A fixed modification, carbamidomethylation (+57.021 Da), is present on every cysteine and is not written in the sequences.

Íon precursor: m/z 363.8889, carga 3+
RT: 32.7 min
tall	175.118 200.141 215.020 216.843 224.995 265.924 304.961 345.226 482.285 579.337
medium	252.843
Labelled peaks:
175.118	y1
345.226	y3
482.285	y4
579.337	y5
200.141	a2
Candidate sequences:
1. NLLVAPHGIR | strong
Mods: none
Calculated mass: 1088.6455 Da
Mass error: -0.5 ppm
Explained intensity: 37%
Species: Mycobacterium tuberculosis
Observed mass: 1088.645 Da
Order not fixed by the main ion series: N1-A5, G8-I9

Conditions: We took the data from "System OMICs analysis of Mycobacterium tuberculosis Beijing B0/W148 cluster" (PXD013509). Sample species: Mycobacterium tuberculosis. Proteogenomic and multi-omics characterisation of Mycobacterium tuberculosis strain RUS_B0, a representative of the Beijing B0/W148 cluster, compared with reference strain H37Rv. Label-free proteomics of cultured cells was combined with genome and RNA-seq data to find expression differences, correct gene start sites and identify new genes; the H37Rv proteome came from a separate dataset. Conditions of this sample: material: cells; medium: Middlebrook 7H9 with OADC; extract: whole-cell lysate, in-gel trypsin digest. Enzyme: trypsin. The instrument used was Q Exactive.